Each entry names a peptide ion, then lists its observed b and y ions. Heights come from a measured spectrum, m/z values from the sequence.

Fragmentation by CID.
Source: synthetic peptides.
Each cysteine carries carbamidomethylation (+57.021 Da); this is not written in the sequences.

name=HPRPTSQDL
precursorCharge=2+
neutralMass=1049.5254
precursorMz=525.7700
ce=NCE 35
235.119 (8%) [b2], 247.129 (6%) [y2], 338.680 (2%) [b6^2], 391.220 (13%) [b3]
402.709 (13%) [b7^2], 457.241 (48%) [y8^2], 460.223 (100%) [b8^2], 589.320 (2%) [b5]
660.320 (16%) [y6], 676.353 (2%) [b6], 804.411 (7%) [b7], 816.421 (9%) [y7]
913.474 (57%) [y8], 919.438 (2%) [b8]

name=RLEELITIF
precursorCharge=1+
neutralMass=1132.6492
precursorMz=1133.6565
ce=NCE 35
399.235 (8%) [b3], 528.278 (33%) [b4], 641.362 (24%) [b5], 754.446 (24%) [b6]
855.493 (46%) [b7], 968.578 (100%) [b8]

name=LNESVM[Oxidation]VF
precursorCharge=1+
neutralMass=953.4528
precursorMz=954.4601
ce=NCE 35
357.177 (2%) [b3], 412.190 (19%) [y3], 444.209 (1%) [b4], 511.258 (4%) [y4]
543.277 (9%) [b5], 598.291 (5%) [y5], 690.313 (24%) [b6], 727.333 (9%) [y6]
789.381 (100%) [b7], 841.376 (1%) [y7]

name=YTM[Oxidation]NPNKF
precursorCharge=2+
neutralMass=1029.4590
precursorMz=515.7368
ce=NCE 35
166.086 (28%) [y1], 253.142 (4%) [y4^2], 265.118 (21%) [b2], 294.181 (18%) [y2]
310.164 (4%) [y5^2], 383.681 (15%) [y6^2], 408.224 (7%) [y3], 412.154 (24%) [b3]
433.197 (100%) [b7^2], 434.205 (69%) [y7^2], 505.277 (41%) [y4], 526.197 (34%) [b4]
619.320 (23%) [y5], 623.249 (4%) [b5], 737.292 (27%) [b6], 766.355 (46%) [y6]
865.387 (45%) [b7], 867.403 (8%) [y7]

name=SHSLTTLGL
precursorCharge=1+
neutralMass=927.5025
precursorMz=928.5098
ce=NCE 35
312.130 (2%) [b3], 425.214 (4%) [b4], 504.303 (2%) [y5], 526.262 (8%) [b5]
617.387 (3%) [y6], 627.310 (16%) [b6], 704.419 (38%) [y7], 740.394 (100%) [b7]
797.415 (43%) [b8], 841.478 (1%) [y8]

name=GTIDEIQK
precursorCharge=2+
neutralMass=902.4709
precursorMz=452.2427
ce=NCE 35
147.113 (14%) [y1], 159.076 (21%) [b2], 259.153 (1%) [y4^2], 272.160 (4%) [b3]
275.171 (7%) [y2], 373.208 (100%) [y6^2], 387.187 (11%) [b4], 388.255 (11%) [y3]
423.732 (8%) [y7^2], 516.230 (6%) [b5], 517.298 (15%) [y4], 629.314 (11%) [b6]
632.325 (99%) [y5], 745.409 (84%) [y6], 757.373 (34%) [b7]

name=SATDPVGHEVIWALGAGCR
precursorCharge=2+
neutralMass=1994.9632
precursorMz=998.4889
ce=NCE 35
335.150 (2%) [y2], 375.151 (4%) [b4], 392.171 (2%) [y3], 463.208 (5%) [y4]
472.204 (5%) [b5], 497.235 (2%) [b10^2], 502.261 (3%) [y9^2], 520.230 (16%) [y5]
551.795 (4%) [y10^2], 571.272 (3%) [b6], 616.316 (5%) [y11^2], 628.294 (2%) [b7]
633.314 (17%) [y6], 646.817 (2%) [b12^2], 682.336 (5%) [b13^2], 684.846 (4%) [y12^2]
704.351 (31%) [y7], 713.356 (10%) [y13^2], 738.878 (10%) [b14^2], 765.353 (14%) [b8]
767.388 (6%) [b15^2], 802.907 (3%) [b16^2], 811.417 (100%) [y15^2], 831.418 (5%) [b17^2]
868.930 (16%) [y16^2], 890.430 (49%) [y8], 894.395 (20%) [b9], 911.433 (7%) [b18^2]
919.454 (21%) [y17^2], 954.973 (20%) [y18^2], 1003.514 (15%) [y9], 1102.583 (30%) [y10]
1106.548 (28%) [b11], 1231.625 (28%) [y11], 1292.627 (18%) [b12], 1363.664 (13%) [b13]
1368.684 (19%) [y12], 1425.706 (26%) [y13], 1476.748 (14%) [b14], 1524.774 (6%) [y14]
1533.770 (4%) [b15], 1604.807 (3%) [b16], 1621.827 (6%) [y15], 1661.828 (2%) [b17]
1736.854 (2%) [y16], 1821.859 (2%) [b18]

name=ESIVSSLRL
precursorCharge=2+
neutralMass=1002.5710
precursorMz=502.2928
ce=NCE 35
217.082 (2%) [b2], 244.663 (2%) [y4^2], 288.203 (16%) [y2], 330.166 (9%) [b3]
337.713 (3%) [y6^2], 394.255 (3%) [y7^2], 401.287 (16%) [y3], 429.234 (13%) [b4]
436.745 (31%) [b8^2], 437.771 (1%) [y8^2], 488.319 (34%) [y4], 516.266 (1%) [b5]
575.351 (100%) [y5], 603.298 (1%) [b6], 674.420 (29%) [y6], 787.504 (5%) [y7]
872.484 (6%) [b8]

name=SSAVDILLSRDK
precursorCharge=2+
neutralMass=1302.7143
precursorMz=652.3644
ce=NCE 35
246.108 (10%) [b3], 262.140 (5%) [y2], 345.177 (5%) [b4], 418.241 (8%) [y3]
422.766 (2%) [y7^2], 460.204 (31%) [b5], 480.280 (8%) [y8^2], 505.273 (50%) [y4]
529.814 (21%) [y9^2], 565.332 (75%) [y10^2], 573.288 (100%) [b6], 579.312 (4%) [b11^2]
608.848 (12%) [y11^2], 618.357 (49%) [y5], 686.372 (9%) [b7], 731.441 (60%) [y6]
799.456 (5%) [b8], 844.525 (38%) [y7], 886.488 (1%) [b9], 959.552 (50%) [y8]
1042.589 (14%) [b10], 1058.620 (8%) [y9], 1129.658 (15%) [y10], 1157.616 (18%) [b11]

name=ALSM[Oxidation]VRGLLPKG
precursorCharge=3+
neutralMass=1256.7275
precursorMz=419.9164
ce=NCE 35
185.128 (11%) [b2], 301.187 (2%) [y3], 337.686 (2%) [b6^2], 370.742 (3%) [y7^2]
414.271 (10%) [y4], 479.281 (2%) [b9^2], 493.794 (4%) [y9^2], 537.310 (100%) [y10^2]
584.377 (3%) [y6], 593.852 (6%) [y11^2]